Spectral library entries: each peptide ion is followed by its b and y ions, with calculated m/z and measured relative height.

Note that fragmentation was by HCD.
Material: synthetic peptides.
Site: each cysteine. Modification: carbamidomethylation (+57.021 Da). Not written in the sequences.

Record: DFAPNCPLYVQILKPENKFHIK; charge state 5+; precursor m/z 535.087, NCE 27
147.113 12 y1
260.197 4 y2
263.103 37 b2
334.140 18 b3
393.735 6 y6^2+
431.193 5 b4
498.965 6 y12^3+
506.782 23 y8^2+
531.987 11 y13^3+
545.235 9 b5
570.830 12 y9^2+
586.342 22 y14^3+
624.036 6 y15^3+
627.372 18 y10^2+
656.387 100 y16^3+
683.914 21 y11^2+
705.266 11 b6
747.943 50 y12^2+
797.477 21 y13^2+
879.009 37 y14^2+
1012.557 19 y8
1253.736 5 y10

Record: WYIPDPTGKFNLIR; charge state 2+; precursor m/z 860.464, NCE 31
175.119 5 y1
288.203 1 y2
350.150 91 b2
401.287 2 y3
424.261 1 y7^2+
463.234 10 b3
474.785 3 y8^2+
515.330 2 y4
523.311 65 y9^2+
580.825 9 y10^2+
629.351 71 y11^2+
662.398 6 y5
685.893 24 y12^2+
767.425 2 y13^2+
790.493 2 y6
847.515 9 y7
948.562 4 y8
1045.615 92 y9
1160.642 7 y10
1257.695 100 y11
1370.779 5 y12

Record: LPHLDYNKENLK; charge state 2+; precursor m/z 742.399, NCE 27
147.113 2 y1
211.144 3 b2
260.197 2 y2
348.203 7 b3
374.240 3 y3
461.287 3 b4
503.282 2 y4
568.801 2 y9^2+
576.314 2 b5
612.804 2 b10^2+
631.377 1 y5
637.330 100 y10^2+
669.346 4 b11^2+
685.857 29 y11^2+
739.377 1 b6
745.420 2 y6
853.420 1 b7
908.484 5 y7
981.515 1 b8
1023.511 11 y8
1110.558 1 b9
1136.595 9 y9
1224.601 1 b10
1273.654 8 y10
1337.685 1 b11
1370.706 1 y11

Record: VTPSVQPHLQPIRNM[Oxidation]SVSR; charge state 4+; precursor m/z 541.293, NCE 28
175.119 1 y1
201.123 18 b2
485.261 1 y12^3+
517.612 9 y13^3+
538.287 10 y9^2+
560.298 1 y14^3+
593.321 5 y15^3+
595.287 3 y5
602.317 5 y10^2+
622.332 17 y16^3+
634.340 3 b17^3+
654.683 100 y17^3+
658.859 4 y11^2+
688.365 4 y18^3+
727.388 3 y12^2+
775.915 25 y13^2+
839.944 5 y14^2+
889.478 1 y15^2+

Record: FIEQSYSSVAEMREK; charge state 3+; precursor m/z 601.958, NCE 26
147.113 2 y1
261.160 16 b2
382.192 1 y6^2+
390.202 4 b3
432.257 1 y3
475.242 2 y8^2+
518.758 4 y9^2+
563.297 3 y4
600.290 6 y10^2+
643.806 15 y11^2+
692.340 3 y5
707.835 19 y12^2+
772.357 100 y13^2+
828.898 11 y14^2+
862.445 2 y7
949.477 3 y8
1036.509 4 y9
1199.573 1 y10
1286.604 2 y11